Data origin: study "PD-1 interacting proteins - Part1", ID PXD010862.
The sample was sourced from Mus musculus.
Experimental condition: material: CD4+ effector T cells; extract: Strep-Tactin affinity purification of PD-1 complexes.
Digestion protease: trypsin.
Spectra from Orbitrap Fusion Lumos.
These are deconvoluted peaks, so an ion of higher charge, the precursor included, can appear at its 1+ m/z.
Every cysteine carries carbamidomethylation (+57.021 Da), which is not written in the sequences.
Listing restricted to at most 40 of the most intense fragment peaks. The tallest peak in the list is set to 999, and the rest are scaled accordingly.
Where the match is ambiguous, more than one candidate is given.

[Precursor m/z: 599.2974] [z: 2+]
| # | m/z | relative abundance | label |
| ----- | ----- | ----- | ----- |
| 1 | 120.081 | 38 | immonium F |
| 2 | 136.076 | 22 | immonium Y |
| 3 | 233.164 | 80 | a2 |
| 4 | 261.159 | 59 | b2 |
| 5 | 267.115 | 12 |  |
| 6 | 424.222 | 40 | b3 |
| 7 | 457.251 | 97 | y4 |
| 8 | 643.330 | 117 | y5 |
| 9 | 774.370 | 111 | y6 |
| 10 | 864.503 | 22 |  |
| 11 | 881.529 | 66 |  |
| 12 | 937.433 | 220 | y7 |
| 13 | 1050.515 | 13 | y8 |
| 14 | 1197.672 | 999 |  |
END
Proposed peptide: FLYMWPNAR, probability 0.99
Mods: none | Chemical formula: C58H80N14O12S | Precursor mass error: +0.1 ppm | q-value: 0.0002 | Source protein: Methylcrotonoyl-CoA carboxylase beta chain, mitochondrial (Mccc2, Q3ULD5) | Protein's organism: Mus musculus